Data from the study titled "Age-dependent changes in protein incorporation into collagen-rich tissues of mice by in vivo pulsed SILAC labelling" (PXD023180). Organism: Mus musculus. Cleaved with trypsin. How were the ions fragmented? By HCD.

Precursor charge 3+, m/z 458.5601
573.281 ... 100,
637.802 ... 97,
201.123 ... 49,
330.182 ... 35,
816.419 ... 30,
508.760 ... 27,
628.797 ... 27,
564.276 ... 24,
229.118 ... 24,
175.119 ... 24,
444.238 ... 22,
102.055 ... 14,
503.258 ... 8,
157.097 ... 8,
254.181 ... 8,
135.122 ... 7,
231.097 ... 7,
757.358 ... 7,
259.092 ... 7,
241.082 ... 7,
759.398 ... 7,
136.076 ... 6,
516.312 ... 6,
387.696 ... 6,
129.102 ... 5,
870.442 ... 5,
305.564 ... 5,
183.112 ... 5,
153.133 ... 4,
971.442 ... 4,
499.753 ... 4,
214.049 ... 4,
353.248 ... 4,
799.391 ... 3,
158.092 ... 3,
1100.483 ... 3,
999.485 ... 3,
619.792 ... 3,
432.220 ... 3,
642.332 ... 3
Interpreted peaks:
  175.119 y1 +R
  432.220 y3 +QE
  503.258 y4 +A
  330.182 y5²⁺ +R
  387.696 y6²⁺ +D
  444.238 y7²⁺ +L
  508.760 y8²⁺ +E
  573.281 y9²⁺ +E
  637.802 y10²⁺ +E
  229.118 b2 +VE
  158.092 y1-NH3
  642.332 y5-NH3
  757.358 y6-NH3
  870.442 y7-NH3
  999.485 y8-NH3
  499.753 y8-H2O²⁺
  564.276 y9-H2O²⁺
  628.797 y10-H2O²⁺
  201.123 a2
  231.097 internal EE-CO
  241.082 internal EE-H2O
  259.092 internal EE
  102.055 E immonium
Peptide: VEEELDRAQER
Certainty: 99%
Runners-up: none found
Chemical formula: C55H92N18O23
Monoisotopic mass: 1372.6583 Da
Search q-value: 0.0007
Precursor neutral mass: 1372.658 Da
Cleavage: one end was not made by the enzyme
Order taken from the database: Q9-E10